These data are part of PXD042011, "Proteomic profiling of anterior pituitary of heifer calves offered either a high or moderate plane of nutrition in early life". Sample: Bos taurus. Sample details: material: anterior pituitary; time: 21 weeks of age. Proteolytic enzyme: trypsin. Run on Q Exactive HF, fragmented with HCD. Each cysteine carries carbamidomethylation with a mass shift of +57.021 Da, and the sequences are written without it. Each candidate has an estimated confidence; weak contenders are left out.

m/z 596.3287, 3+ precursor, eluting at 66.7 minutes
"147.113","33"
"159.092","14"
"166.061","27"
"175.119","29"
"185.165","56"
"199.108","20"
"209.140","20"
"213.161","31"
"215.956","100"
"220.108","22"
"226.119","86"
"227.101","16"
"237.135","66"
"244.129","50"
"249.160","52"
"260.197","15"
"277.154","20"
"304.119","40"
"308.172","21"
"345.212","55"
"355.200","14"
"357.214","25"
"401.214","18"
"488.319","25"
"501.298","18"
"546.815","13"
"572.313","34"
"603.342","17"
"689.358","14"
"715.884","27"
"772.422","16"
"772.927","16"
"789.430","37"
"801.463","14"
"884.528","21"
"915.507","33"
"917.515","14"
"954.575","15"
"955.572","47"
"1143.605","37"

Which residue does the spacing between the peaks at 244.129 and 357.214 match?
Taking the difference yields 113.085, in agreement with leucine or isoleucine (L/I), residue mass 113.084.

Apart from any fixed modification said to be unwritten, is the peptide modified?
No, there is none to report.

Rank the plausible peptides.
GSVIVSTPEKWDILSR, 99%

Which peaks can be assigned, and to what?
[(226.12, "b3-H2O"), (244.13, "b3"), (789.43, "y6"), (1143.61, "y9"), (572.31, "y9^2+"), (175.12, "y1"), (715.88, "y12^2+"), (357.21, "b4"), (488.32, "y4"), (603.34, "y5"), (772.93, "y13^2+ 13C"), (772.42, "y13^2+"), (355.20, "internal PEK"), (917.52, "y7"), (159.09, "immonium W")]

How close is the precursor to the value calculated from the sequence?
The m/z should be 596.3281 in theory, so the error is +1.0 ppm.

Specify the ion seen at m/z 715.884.
The peak at m/z 715.884 is y12^2+: the last 12 residues (VSTPEKWDILSR), charge 2+.